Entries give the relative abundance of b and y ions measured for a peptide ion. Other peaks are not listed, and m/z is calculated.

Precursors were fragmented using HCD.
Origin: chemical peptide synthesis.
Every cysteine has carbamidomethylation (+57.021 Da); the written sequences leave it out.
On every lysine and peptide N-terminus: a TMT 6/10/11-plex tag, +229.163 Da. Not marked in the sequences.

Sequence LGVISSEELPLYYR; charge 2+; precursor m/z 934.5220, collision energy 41
(175.1190 630) <y1>
(338.1823 150) <y2>
(343.2543 500) <b1>
(400.2757 1000) <b2>
(499.3441 830) <b3>
(501.2456 120) <y3>
(612.4282 340) <b4>
(614.3297 40) <y4>
(699.4603 200) <b5>
(711.3824 350) <y5>
(786.4922 130) <b6>
(824.4665 330) <y6>
(915.5349 280) <b7>
(953.5091 130) <y7>
(1044.5775 470) <b8>
(1082.5516 40) <y8>
(1157.6615 150) <b9>
(1169.5837 50) <y9>
(1254.7142 10) <b10>
(1256.6157 130) <y10>
(1369.6998 100) <y11>
(1468.7682 20) <y12>
(1525.7897 100) <y13>

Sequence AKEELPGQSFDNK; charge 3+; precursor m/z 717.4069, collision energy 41
(301.2073 70) <b1>
(329.7362 40) <b2(2+)>
(376.2757 200) <y1>
(394.2575 260) <b3(2+)>
(458.7788 1000) <b4(2+)>
(490.3187 550) <y2>
(515.3209 240) <b5(2+)>
(561.2931 10) <y8(2+)>
(563.8472 60) <b6(2+)>
(592.3580 110) <b7(2+)>
(605.3456 220) <y3>
(656.3873 70) <b8(2+)>
(658.4652 80) <b2>
(699.9033 20) <b9(2+)>
(752.4140 150) <y4>
(787.5078 160) <b3>
(830.9510 20) <b11(2+)>
(839.4460 210) <y5>
(916.5504 370) <b4>
(967.5046 30) <y6>
(1024.5261 90) <y7>
(1029.6345 130) <b5>
(1121.5789 190) <y8>
(1183.7087 30) <b7>
(1234.6630 10) <y9>
(1311.7672 10) <b8>

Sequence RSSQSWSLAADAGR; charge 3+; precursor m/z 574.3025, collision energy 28
(175.1190 110) <y1>
(193.6393 20) <b1(2+)>
(237.1553 10) <b2(2+)>
(280.6430 20) <y6(2+)>
(303.1775 730) <y3>
(344.7006 20) <b4(2+)>
(388.2166 100) <b5(2+)>
(418.2045 60) <y4>
(481.2563 160) <b6(2+)>
(489.2416 170) <y5>
(524.7723 270) <b7(2+)>
(560.2787 350) <y6>
(581.3143 250) <b8(2+)>
(616.8329 240) <b9(2+)>
(652.3514 90) <b10(2+)>
(673.3628 150) <y7>
(709.8649 1000) <b11(2+)>
(745.3835 60) <b12(2+)>
(760.3948 220) <y8>
(773.8942 60) <b13(2+)>
(775.4260 50) <b5>
(946.4741 30) <y9>
(1033.5061 20) <y10>
(1048.5374 30) <b7>

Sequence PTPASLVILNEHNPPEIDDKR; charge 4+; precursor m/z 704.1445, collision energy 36
(175.1190 240) <y1>
(266.6920 430) <y2(2+)>
(324.2055 190) <y3(2+)>
(428.2707 120) <b2>
(438.2610 140) <y5(2+)>
(483.9264 80) <y10(3+)>
(532.3768 230) <y2>
(551.3087 130) <y7(2+)>
(564.9550 90) <y12(3+)>
(596.3605 100) <b4>
(599.8351 880) <y8(2+)>
(602.6497 70) <y13(3+)>
(640.3443 50) <y14(3+)>
(647.4038 110) <y3>
(656.8566 360) <y9(2+)>
(673.3671 70) <y15(3+)>
(683.3926 1000) <b5>
(725.3860 190) <y10(2+)>
(751.4324 100) <b12(2+)>
(762.4307 50) <y4>
(789.9073 110) <y11(2+)>
(796.4766 670) <b6>
(808.4539 150) <b13(2+)>
(846.9288 310) <y12(2+)>
(895.5450 630) <b7>
(903.4708 230) <y13(2+)>
(960.0128 150) <y14(2+)>
(970.0280 70) <b16(2+)>
(1008.6291 260) <b8>
(1101.6101 110) <y7>
(1121.7131 80) <b9>
(1198.6630 390) <y8>
(1235.7561 90) <b10>
(1312.7058 50) <y9>
(1364.7987 100) <b11>

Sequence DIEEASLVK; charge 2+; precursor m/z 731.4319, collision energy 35
(345.1971 1000) <b1>
(376.2757 950) <y1>
(458.2812 310) <b2>
(475.3441 380) <y2>
(559.3369 100) <y8(2+)>
(587.3238 400) <b3>
(588.4282 160) <y3>
(675.4603 250) <y4>
(716.3664 410) <b4>
(746.4974 250) <y5>
(787.4035 300) <b5>
(874.4355 330) <b6>
(875.5400 70) <y6>
(987.5196 180) <b7>
(1004.5825 110) <y7>
(1086.5880 130) <b8>
(1117.6666 70) <y8>

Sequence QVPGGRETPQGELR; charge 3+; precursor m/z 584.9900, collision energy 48
(175.1190 650) <y1>
(288.2030 670) <y2>
(350.1928 30) <y6(2+)>
(358.2288 1000) <b1>
(412.7506 60) <b6(2+)>
(417.2456 20) <y3>
(457.2972 660) <b2>
(474.2671 110) <y4>
(477.2719 30) <b7(2+)>
(527.7958 120) <b8(2+)>
(543.2885 20) <y9(2+)>
(600.3100 20) <y11(2+)>
(602.3256 80) <y5>
(611.3714 60) <b4>
(648.8364 70) <y12(2+)>
(668.3929 70) <b5>
(668.8622 50) <b11(2+)>
(698.3706 30) <y13(2+)>
(699.3784 300) <y6>
(733.3835 40) <b12(2+)>
(800.4261 90) <y7>
(929.4687 50) <y8>

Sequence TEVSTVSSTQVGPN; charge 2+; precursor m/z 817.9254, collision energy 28
(133.0608 40) <y1>
(230.1135 980) <y2>
(287.1350 1000) <y3>
(386.2034 280) <y4>
(460.2605 30) <b2>
(514.2620 50) <y5>
(559.3289 70) <b3>
(615.3097 10) <y6>
(646.3609 40) <b4>
(747.4086 90) <b5>
(789.3737 30) <y8>
(846.4770 310) <b6>
(933.5090 150) <b7>
(1020.5411 70) <b8>
(1121.5887 110) <b9>
(1249.6473 380) <b10>
(1348.7157 580) <b11>
(1405.7372 380) <b12>

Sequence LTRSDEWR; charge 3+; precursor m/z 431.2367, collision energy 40
(175.1190 1000) <y1>
(300.7052 100) <b3(2+)>
(343.2543 370) <b1>
(344.2212 30) <b4(2+)>
(361.1983 780) <y2>
(401.7346 710) <b5(2+)>
(444.3019 170) <b2>
(466.2560 120) <b6(2+)>
(475.2279 70) <y7(2+)>
(490.2408 320) <y3>
(605.2678 120) <y4>
(692.2998 240) <y5>
(802.4620 20) <b5>

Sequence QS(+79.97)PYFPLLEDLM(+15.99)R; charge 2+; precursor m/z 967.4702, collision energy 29
(175.1190 280) <y1>
(322.1544 30) <y2>
(358.2288 630) <b1>
(435.2384 600) <y3>
(525.2272 970) <b2>
(550.2654 180) <y4>
(679.3079 50) <y5>
(785.3433 170) <b4>
(792.3920 40) <y6>
(932.4117 570) <b5>
(1002.5289 430) <y8>
(1142.5485 70) <b7>
(1149.5973 120) <y9>
(1255.6326 60) <b8>
(1384.6752 70) <b9>
(1409.7134 1000) <y11>
(1499.7020 160) <b10>

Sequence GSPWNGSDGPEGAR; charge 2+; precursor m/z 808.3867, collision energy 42
(175.1190 280) <y1>
(246.1561 10) <y2>
(287.1917 240) <b1>
(303.1775 300) <y3>
(374.2237 350) <b2>
(432.2201 10) <y4>
(529.2729 50) <y5>
(586.2944 1000) <y6>
(657.3558 70) <b4>
(771.3987 60) <b5>
(788.3533 10) <y8>
(828.4202 30) <b6>
(845.3748 50) <y9>
(915.4522 10) <b7>
(959.4177 40) <y10>
(1030.4791 70) <b8>
(1087.5006 40) <b9>
(1242.5498 20) <y12>

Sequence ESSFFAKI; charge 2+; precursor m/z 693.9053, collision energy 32
(359.2128 440) <b1>
(446.2448 160) <b2>
(489.3598 200) <y2>
(533.2769 170) <b3>
(560.3969 270) <y3>
(628.3580 1000) <b7(2+)>
(680.3453 170) <b4>
(707.4653 270) <y4>
(827.4137 240) <b5>
(854.5338 170) <y5>
(898.4508 150) <b6>
(941.5658 190) <y6>
(1028.5978 280) <y7>

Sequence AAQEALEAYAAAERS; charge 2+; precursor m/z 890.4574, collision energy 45
(106.0499 10) <y1>
(262.1510 360) <y2>
(301.2073 1000) <b1>
(372.2444 610) <b2>
(391.1936 60) <y3>
(462.2307 70) <y4>
(500.3030 460) <b3>
(533.2678 90) <y5>
(604.3049 100) <y6>
(629.3456 800) <b4>
(700.3827 860) <b5>
(767.3682 70) <y7>
(813.4668 300) <b6>
(838.4053 180) <y8>
(942.5094 240) <b7>
(967.4479 50) <y9>
(1013.5465 170) <b8>
(1080.5320 30) <y10>
(1151.5691 70) <y11>
(1176.6099 20) <b9>
(1247.6470 10) <b10>
(1280.6117 20) <y12>
(1479.7074 30) <y14>

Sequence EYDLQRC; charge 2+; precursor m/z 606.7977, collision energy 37
(179.0485 190) <y1>
(335.1496 50) <y2>
(359.2128 220) <b1>
(463.2082 30) <y3>
(517.7770 160) <b6(2+)>
(522.2761 100) <b2>
(576.2922 560) <y4>
(637.3031 1000) <b3>
(691.3192 30) <y5>
(750.3871 230) <b4>
(854.3825 110) <y6>
(878.4457 140) <b5>